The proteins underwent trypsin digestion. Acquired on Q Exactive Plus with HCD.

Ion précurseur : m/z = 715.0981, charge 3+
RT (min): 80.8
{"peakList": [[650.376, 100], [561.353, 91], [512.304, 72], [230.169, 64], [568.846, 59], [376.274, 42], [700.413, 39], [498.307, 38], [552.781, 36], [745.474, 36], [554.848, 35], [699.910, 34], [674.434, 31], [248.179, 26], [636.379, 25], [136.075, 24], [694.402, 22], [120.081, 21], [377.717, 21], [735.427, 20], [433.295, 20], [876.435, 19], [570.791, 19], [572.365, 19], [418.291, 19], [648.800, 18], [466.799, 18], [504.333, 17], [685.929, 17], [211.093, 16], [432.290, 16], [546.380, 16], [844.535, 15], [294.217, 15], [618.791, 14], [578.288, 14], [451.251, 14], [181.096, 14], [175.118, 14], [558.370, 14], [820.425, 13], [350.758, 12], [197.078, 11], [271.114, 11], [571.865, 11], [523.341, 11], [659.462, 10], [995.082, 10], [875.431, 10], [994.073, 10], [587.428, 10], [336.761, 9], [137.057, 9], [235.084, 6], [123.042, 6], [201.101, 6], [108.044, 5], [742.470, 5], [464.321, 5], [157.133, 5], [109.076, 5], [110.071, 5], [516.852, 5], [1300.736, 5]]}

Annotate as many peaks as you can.
y1+ +K[TMT6plex]	376.27
y2+ +Q	504.33
y3+ +G	561.35
y4+ +I	674.43
y5+ +A	745.47
y6+ +V	844.54
b1+ +[TMT6plex]-K[TMT6plex]	587.43
b1++	294.22
b2++ +L	350.76
b3++ +Y	432.29
b4++ +C[Carbamidomethyl]	512.30
b5++ +I	568.85
b6++ +Y	650.38
b7++ +V	699.91
b8++ +A	735.43
imm Y	136.08
cleaved tag	230.17
b7++ isotope	700.41

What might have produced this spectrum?
  [TMT6plex]-K[TMT6plex]LYC[Carbamidomethyl]IYVAIGQK[TMT6plex] - high

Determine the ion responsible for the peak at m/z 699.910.
The ion observed at m/z 699.910 is b7++. It represents the first 7 residues (KLYCIYV), charge 2+.

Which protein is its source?
ATP synthase F(1) complex subunit alpha, mitochondrial (Atp5f1a, Q03265), residues 241 to 252.

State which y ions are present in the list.
y1, y2, y3, y4, y5 and y6.